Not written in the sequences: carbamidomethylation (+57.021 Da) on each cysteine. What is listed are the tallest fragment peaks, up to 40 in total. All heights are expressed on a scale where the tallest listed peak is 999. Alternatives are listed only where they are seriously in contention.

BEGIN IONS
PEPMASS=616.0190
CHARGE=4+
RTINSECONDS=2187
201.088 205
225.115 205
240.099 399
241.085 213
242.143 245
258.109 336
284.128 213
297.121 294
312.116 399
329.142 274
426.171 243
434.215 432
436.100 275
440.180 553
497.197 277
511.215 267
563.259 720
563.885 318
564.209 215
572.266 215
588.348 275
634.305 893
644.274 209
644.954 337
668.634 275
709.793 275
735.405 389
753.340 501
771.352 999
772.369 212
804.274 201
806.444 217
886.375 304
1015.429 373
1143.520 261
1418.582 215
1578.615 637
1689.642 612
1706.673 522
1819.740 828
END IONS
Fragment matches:
  771.352 y(6)
  634.305 y(5)
  1819.740 y(14)
  563.259 y(4)
  1578.615 y(12)
  1689.642 y(13)-NH3
  440.180 b(4)-H2O
  1706.673 y(13)
  753.340 y(6)-H2O
  434.215 y(3)
  240.099 internal-EQ-H2O
  312.116 b(3)-H2O
  1015.429 y(8)
  644.954 y(15)^3
  258.109 internal-EQ
  886.375 y(7)
  436.100 internal-CCD
  668.634 y(16)^3
  709.793 y(11)^2
  511.215 b(5)-H2O
  1143.520 y(9)
  1418.582 y(11)
  572.266 y(9)^2
  201.088 b(2)
Best match: EAEQALLQCCDKEDHAECVR
Chance of being right: 0.99
Chemical formula: C97H157N31O38S3
Matched intensity: 73%
Bonds covered: 14 of 19
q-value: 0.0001

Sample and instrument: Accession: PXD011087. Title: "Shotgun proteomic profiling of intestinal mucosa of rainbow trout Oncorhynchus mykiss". Organism: Oncorhynchus mykiss. The sample: material: posterior intestinal mucosa; treatment: mock exposure (sterile tryptic soya broth); time: 3 days post exposure; extract: FASP tryptic digest. Digested with trypsin. The mass spectrometer was TripleTOF 5600.